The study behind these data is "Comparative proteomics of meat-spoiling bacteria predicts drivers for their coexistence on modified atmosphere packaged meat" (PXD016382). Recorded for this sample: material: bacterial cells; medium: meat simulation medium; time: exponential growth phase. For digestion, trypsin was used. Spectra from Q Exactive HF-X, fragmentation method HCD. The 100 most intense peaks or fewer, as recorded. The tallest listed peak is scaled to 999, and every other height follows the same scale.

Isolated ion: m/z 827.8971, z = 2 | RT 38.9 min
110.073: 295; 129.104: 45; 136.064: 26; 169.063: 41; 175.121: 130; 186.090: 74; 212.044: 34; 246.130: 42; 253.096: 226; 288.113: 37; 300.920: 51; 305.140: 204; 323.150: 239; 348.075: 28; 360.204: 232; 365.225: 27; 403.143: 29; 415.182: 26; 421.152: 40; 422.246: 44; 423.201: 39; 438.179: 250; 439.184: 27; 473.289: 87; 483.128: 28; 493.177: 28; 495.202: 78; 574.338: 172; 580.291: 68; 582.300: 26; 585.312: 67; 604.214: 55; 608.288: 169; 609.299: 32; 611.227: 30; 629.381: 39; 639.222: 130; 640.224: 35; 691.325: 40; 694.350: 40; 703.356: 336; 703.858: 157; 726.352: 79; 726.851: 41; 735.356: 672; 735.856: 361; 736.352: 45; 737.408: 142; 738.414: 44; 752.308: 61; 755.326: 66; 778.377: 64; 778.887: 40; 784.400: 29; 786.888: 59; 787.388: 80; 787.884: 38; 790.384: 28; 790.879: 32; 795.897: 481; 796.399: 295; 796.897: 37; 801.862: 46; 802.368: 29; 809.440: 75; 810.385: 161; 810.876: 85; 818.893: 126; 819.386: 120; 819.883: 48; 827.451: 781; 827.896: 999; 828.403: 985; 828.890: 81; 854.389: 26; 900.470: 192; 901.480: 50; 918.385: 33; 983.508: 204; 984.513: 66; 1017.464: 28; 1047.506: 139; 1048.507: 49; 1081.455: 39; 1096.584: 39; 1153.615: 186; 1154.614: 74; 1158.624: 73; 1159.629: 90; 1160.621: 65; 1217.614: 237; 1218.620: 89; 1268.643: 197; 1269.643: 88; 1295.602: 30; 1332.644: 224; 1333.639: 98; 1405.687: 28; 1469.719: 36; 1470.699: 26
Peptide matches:
1. GQHDGLM(+15.99)YYTIGQR - confident, 99%
PTMs: oxidation on M7
Molecular formula: C71H107N21O23S
Explained intensity: 75%
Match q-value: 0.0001
From protein: tRNA-specific 2-thiouridylase MnmA (mnmA, A0A5F0N084)
Residues: 235-248
Taxon: Carnobacterium divergens
Precursor neutral mass: 1653.780 Da
Order not shown by the fragments: G1-Q2, G12-Q13
Peaks accounted for: [(175.12, "y1"), (360.20, "y3"), (473.29, "y4"), (574.34, "y5"), (737.41, "y6"), (900.47, "y7"), (1047.51, "y8"), (1217.61, "y10"), (1332.64, "y11"), (735.36, "y12++"), (186.09, "b2"), (323.15, "b3"), (438.18, "b4"), (495.20, "b5"), (608.29, "b6"), (755.33, "b7"), (918.39, "b8"), (1081.46, "b9"), (1295.60, "b11"), (983.51, "y8-CH4SO"), (1153.62, "y10-CH4SO"), (1268.64, "y11-CH4SO"), (703.36, "y12-CH4SO++"), (726.35, "y12-H2O++"), (790.38, "y13-H2O++"), (790.88, "y13-NH3++"), (169.06, "b2-NH3"), (305.14, "b3-H2O"), (421.15, "b4-NH3"), (691.33, "b7-CH4SO"), (854.39, "b8-CH4SO"), (580.29, "a6"), (795.90, "precursor-CH4SO++"), (818.89, "precursor-H2O++"), (827.90, "precursor++"), (253.10, "int HD"), (423.20, "int HDGL"), (110.07, "Imm-H"), (439.18, "b4 iso1"), (703.86, "y12-CH4SO++ iso1"), (726.85, "y12-H2O++ iso1"), (735.86, "y12++ iso1"), (736.35, "y12++ iso2"), (738.41, "y6 iso1"), (796.40, "precursor-CH4SO++ iso1"), (796.90, "precursor-CH4SO++ iso2"), (828.40, "precursor++ iso1"), (901.48, "y7 iso1"), (984.51, "y8-CH4SO iso1"), (1048.51, "y8 iso1"), (1154.61, "y10-CH4SO iso1"), (1218.62, "y10 iso1"), (1269.64, "y11-CH4SO iso1"), (1333.64, "y11 iso1")]